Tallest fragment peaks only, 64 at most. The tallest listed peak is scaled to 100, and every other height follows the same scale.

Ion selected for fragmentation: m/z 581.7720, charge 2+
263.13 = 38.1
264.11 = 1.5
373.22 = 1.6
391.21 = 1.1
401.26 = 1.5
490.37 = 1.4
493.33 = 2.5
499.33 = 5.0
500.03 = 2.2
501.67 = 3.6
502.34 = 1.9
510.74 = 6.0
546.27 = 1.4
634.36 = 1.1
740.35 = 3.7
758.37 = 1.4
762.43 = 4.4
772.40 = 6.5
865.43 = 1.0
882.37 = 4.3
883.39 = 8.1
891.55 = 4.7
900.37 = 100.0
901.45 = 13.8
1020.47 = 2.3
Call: AAEEKNEQPF (confident)
Formula: C50H75N13O19
Monoisotopic mass: 1161.5302 Da
Mass error: -0.7 ppm
Explained intensity: 89%
Backbone bonds with an ion: 6 of 9
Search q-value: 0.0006
Protein: Putative TrmH family tRNA/rRNA methyltransferase YacO (yacO, Q06753)
Protein positions: 89-98
Observed mass: 1161.529 Da
Peptide ends: one end was not made by the enzyme
Labelled peaks:
263.13 = 38.1 "y2"
264.11 = 1.5 "?"
373.22 = 1.6 "?"
391.21 = 1.1 "y3"
401.26 = 1.5 "b4"
490.37 = 1.4 "?"
493.33 = 2.5 "?"
499.33 = 5.0 "b9^2+"
500.03 = 2.2 "?"
501.67 = 3.6 "?"
502.34 = 1.9 "?"
510.74 = 6.0 "y8^2+"
546.27 = 1.4 "?"
634.36 = 1.1 "?"
740.35 = 3.7 "?"
758.37 = 1.4 "?"
762.43 = 4.4 "y6"
772.40 = 6.5 "b7"
865.43 = 1.0 "?"
882.37 = 4.3 "b8-18"
883.39 = 8.1 "b8-17"
891.55 = 4.7 "y7"
900.37 = 100.0 "b8"
901.45 = 13.8 "b8 M+1"
1020.47 = 2.3 "y8"

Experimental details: This one is from Bacillus subtilis subsp. subtilis str. 168. Experimental condition: strain: 168; material: cells; medium: LB; extract: anti-FLAG affinity pull-down, in-gel tryptic digest. The protein sample was treated with trypsin for digestion. Acquired on Q Exactive Plus. Fragment masses are of low resolution, good to about 0.5 m/z.